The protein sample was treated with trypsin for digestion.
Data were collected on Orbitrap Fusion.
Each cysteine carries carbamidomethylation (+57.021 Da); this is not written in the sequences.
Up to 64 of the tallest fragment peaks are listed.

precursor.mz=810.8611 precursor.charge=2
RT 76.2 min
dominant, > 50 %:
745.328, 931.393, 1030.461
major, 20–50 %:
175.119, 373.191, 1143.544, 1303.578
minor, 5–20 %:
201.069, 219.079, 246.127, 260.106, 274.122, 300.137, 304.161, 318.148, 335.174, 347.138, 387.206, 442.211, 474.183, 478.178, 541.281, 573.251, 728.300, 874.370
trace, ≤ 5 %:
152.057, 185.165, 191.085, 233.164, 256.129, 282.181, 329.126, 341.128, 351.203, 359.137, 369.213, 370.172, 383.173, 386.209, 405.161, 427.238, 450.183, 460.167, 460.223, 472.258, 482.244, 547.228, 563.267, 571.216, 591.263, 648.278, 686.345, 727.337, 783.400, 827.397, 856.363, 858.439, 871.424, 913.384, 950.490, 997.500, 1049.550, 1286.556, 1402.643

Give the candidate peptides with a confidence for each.
1) MSVCLVGEPTCPDR, 99%

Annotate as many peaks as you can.
y1 = 175.119, a2 = 191.085, b2-H2O = 201.069, b2 = 219.079, internal CL-CO = 246.127, internal VC = 260.106, internal CL = 274.122, b3-H2O = 300.137, b3 = 318.148, internal SVC-H2O = 329.126, internal PTC-H2O = 341.128, internal SVC = 347.138, internal PTC = 359.137, y3-NH3 = 370.172, internal VCL = 373.191, a4 = 450.183, b4-H2O = 460.167, internal SVCL = 460.223, internal VCLV = 472.258, b4 = 478.178, y4 = 547.228, y10-H2O++ = 563.267, internal PTCPD = 571.216, b5-H2O = 573.251, b5 = 591.263, y5 = 648.278, y6-NH3 = 728.300, y6 = 745.328, y7-H2O = 856.363, y7 = 874.370, y8-H2O = 913.384, y8 = 931.393, y9 = 1030.461, y10 = 1143.544, y11-NH3 = 1286.556, y11 = 1303.578, y12 = 1402.643